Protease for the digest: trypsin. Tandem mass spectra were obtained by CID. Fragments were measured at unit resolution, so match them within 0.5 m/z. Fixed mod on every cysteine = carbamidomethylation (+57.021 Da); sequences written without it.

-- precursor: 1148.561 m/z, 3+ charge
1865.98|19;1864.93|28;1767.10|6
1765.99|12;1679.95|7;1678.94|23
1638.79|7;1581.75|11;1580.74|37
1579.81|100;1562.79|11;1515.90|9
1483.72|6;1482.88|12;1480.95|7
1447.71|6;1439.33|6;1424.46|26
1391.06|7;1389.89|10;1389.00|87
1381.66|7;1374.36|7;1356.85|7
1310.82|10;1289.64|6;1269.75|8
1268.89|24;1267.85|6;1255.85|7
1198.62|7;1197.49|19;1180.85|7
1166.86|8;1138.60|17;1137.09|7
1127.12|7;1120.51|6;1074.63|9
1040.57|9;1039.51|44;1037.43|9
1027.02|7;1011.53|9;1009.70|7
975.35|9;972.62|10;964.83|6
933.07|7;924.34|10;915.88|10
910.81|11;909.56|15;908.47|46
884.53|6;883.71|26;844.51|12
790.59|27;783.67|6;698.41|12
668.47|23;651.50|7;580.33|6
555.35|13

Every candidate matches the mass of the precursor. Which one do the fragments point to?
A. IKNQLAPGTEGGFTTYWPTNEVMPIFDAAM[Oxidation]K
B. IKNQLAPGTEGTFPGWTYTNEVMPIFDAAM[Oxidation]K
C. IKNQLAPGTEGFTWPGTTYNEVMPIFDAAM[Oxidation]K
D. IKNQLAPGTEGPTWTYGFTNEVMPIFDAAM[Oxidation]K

Option: A; peptide: IKNQLAPGTEGGFTTYWPTNEVMPIFDAAM[Oxidation]K.

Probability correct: 0.99
Peak assignments: [(698.41, "y_6"), (908.47, "y_8"), (1039.51, "y_9"), (1138.60, "y_10"), (1267.85, "y_11"), (1381.66, "y_12"), (1482.88, "y_13"), (1579.81, "y_14"), (790.59, "y_14^2+"), (1765.99, "y_15"), (883.71, "y_15^2+"), (1389.00, "y_25^2+"), (1424.46, "y_26^2+"), (1480.95, "y_27^2+"), (668.47, "b_6"), (555.35, "b_11^2+"), (1515.90, "b_15"), (1678.94, "b_16"), (1864.93, "b_17"), (933.07, "b_17^2+"), (1268.89, "b_23^2+"), (1562.79, "y_14-NH3"), (580.33, "b_5-NH3"), (651.50, "b_6-NH3"), (972.62, "b_18-H2O^2+"), (909.56, "y_8 13C"), (1040.57, "y_9 13C"), (1483.72, "y_13 13C"), (1580.74, "y_14 13C"), (1679.95, "b_16 13C"), (1767.10, "y_15 13C"), (1865.98, "b_17 13C")]